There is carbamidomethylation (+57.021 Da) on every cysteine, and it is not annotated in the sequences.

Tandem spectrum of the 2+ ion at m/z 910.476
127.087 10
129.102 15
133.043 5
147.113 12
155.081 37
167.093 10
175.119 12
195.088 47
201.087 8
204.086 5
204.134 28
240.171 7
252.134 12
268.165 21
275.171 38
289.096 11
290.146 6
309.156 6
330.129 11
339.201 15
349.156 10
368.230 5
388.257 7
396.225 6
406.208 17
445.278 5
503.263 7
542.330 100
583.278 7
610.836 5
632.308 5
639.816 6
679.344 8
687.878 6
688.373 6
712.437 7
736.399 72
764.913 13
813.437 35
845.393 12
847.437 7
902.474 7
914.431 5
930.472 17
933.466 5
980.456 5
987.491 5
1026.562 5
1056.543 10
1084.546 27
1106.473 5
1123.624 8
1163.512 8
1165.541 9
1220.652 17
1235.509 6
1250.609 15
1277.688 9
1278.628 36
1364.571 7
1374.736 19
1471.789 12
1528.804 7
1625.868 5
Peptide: GHPGPPGPPGEQGLPGLAGK 0.99
Modifications: none
Theoretical neutral mass: 1818.9377 Da
Matched intensity: 75%
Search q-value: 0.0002
Neutral mass: 1818.937 Da
Order not fixed by the main ion series: G1-H2, G10-E11
Peak identities:
| m/z | ion |
|---|---|
| 542.330 | y6 |
| 736.399 | y16++ |
| 195.088 | b2 |
| 275.171 | y3 |
| 155.081 | internal PG |
| 1278.628 | b14 |
| 813.437 | y18++ |
| 204.134 | y2 |
| 268.165 | internal GLP |
| 1374.736 | y15 |
| 1220.652 | y13 |
| 406.208 | internal PGPPG |
| 129.102 | y1-H2O |
| 339.201 | internal PGLA |
| 764.913 | y17++ |
| 147.113 | y1 |
| 252.134 | internal PGP |
| 1471.789 | y16 |
| 127.087 | internal PG-CO |
| 167.093 | a2 |
| 1277.688 | y14 |
| 1165.541 | b13 |
| 1123.624 | y12 |
| 583.278 | b13++ |
| 712.437 | y8 |
| 388.257 | y4 |
| 1528.804 | y17 |
| 503.263 | internal PGPPGP |
| 688.373 | y15++ iso1 |
| 309.156 | internal GPPG |
| 687.878 | y15++ |
| 396.225 | internal QGLP |
| 639.816 | b14++ |
| 445.278 | y5 |
| 610.836 | y13++ |
| 1026.562 | y11 |
| 1625.868 | y18 |
| 980.456 | b11 |

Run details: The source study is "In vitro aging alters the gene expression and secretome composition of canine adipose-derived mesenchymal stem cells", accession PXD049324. Material from Canis lupus familiaris was analysed. Experimental condition: strain: adipose-derived mesenchymal stem cells; material: secretome (conditioned culture medium); health: healthy donor; medium: serum-free DMEM low glucose, 48 h; extract: TCA/deoxycholate protein precipitation, trypsin digest. Digest: trypsin. Source instrument: Q Exactive Plus.